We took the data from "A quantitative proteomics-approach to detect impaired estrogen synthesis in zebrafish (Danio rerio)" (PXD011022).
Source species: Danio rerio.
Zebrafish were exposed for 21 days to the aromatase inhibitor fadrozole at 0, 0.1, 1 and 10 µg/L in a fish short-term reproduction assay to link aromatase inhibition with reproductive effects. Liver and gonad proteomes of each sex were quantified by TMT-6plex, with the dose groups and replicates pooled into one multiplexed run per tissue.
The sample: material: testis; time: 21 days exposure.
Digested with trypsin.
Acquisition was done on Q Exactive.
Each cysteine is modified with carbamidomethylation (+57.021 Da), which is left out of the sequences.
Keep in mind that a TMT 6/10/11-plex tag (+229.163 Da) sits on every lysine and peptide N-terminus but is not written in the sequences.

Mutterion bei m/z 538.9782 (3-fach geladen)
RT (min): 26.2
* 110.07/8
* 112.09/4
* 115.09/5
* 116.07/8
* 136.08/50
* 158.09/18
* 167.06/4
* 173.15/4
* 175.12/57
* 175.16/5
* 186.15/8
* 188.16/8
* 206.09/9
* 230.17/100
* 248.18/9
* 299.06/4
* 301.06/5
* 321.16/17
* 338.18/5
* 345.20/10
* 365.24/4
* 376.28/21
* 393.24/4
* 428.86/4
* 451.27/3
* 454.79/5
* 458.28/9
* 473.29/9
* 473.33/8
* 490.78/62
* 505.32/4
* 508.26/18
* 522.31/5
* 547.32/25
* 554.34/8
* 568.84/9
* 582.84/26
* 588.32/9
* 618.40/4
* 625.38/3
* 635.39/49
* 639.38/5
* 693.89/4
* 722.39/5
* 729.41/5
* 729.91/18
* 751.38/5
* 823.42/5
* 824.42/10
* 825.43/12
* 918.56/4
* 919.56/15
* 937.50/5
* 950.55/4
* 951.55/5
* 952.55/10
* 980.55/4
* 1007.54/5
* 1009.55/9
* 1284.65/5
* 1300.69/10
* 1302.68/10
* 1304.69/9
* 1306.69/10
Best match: YDKDIALYR
ID confidence: 99%
Formula: C69[13C]8H121N15[15N]2O20 | Monoisotopic mass: 1613.9183 Da | Bond coverage: 7 of 8 | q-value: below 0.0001 | Species: Danio rerio | Measured neutral mass: 1613.913 Da
Fragment assignments:
* 110.07/8 "?"
* 112.09/4 "immonium R-NH3"
* 115.09/5 "?"
* 116.07/8 "?"
* 136.08/50 "immonium Y"
* 158.09/18 "y1-NH3"
* 167.06/4 "?"
* 173.15/4 "?"
* 175.12/57 "y1"
* 175.16/5 "?"
* 186.15/8 "?"
* 188.16/8 "?"
* 206.09/9 "?"
* 230.17/100 "tag ion"
* 248.18/9 "?"
* 299.06/4 "?"
* 301.06/5 "?"
* 321.16/17 "y2-NH3"
* 338.18/5 "y2"
* 345.20/10 "?"
* 365.24/4 "a1"
* 376.28/21 "?"
* 393.24/4 "b1"
* 428.86/4 "?"
* 451.27/3 "y3"
* 454.79/5 "?"
* 458.28/9 "?"
* 473.29/9 "DK internal"
* 473.33/8 "?"
* 490.78/62 "b4++"
* 505.32/4 "?"
* 508.26/18 "b2"
* 522.31/5 "y4"
* 547.32/25 "b5++"
* 554.34/8 "y7++"
* 568.84/9 "?"
* 582.84/26 "b6++"
* 588.32/9 "DKD internal"
* 618.40/4 "?"
* 625.38/3 "?"
* 635.39/49 "y5"
* 639.38/5 "b7++"
* 693.89/4 "?"
* 722.39/5 "?"
* 729.41/5 "?"
* 729.91/18 "?"
* 751.38/5 "?"
* 823.42/5 "?"
* 824.42/10 "?"
* 825.43/12 "?"
* 918.56/4 "?"
* 919.56/15 "?"
* 937.50/5 "?"
* 950.55/4 "?"
* 951.55/5 "?"
* 952.55/10 "a4"
* 980.55/4 "b4"
* 1007.54/5 "?"
* 1009.55/9 "?"
* 1284.65/5 "?"
* 1300.69/10 "?"
* 1302.68/10 "?"
* 1304.69/9 "?"
* 1306.69/10 "?"